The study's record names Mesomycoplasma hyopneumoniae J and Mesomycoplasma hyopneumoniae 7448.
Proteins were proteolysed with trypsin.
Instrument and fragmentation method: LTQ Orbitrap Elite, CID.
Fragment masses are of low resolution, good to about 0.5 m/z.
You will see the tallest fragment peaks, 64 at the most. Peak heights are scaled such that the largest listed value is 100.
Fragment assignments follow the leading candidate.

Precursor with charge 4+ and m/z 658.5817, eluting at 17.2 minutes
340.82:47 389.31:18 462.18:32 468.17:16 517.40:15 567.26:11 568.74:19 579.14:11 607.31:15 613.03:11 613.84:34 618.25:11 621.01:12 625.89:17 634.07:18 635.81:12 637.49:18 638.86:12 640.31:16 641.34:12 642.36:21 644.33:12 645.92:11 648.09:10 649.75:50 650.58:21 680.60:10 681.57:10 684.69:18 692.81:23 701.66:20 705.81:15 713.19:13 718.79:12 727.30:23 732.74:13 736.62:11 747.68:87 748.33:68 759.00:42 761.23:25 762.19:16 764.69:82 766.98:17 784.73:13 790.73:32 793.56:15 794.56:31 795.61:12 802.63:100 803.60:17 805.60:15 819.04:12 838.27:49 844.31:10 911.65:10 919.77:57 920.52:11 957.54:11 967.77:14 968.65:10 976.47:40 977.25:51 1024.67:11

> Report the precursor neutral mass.
M = (m/z − 1.00728) × 4 = 2630.298 Da.

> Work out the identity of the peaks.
[(389.31, "y3"), (517.40, "y4"), (340.82, "y5^2"), (637.49, "y10^2"), (701.66, "y11^2"), (759.00, "y12^2"), (802.63, "y13^2"), (838.27, "y14^2"), (919.77, "y15^2"), (764.69, "y19^3"), (567.26, "b5"), (794.56, "b7"), (957.54, "b8"), (748.33, "b13^2"), (976.47, "b17^2")]

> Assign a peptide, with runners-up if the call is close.
(pyro)-QTKPEVQYASDQHINNDYKTIR
Match confidence: 99%
Other candidates: none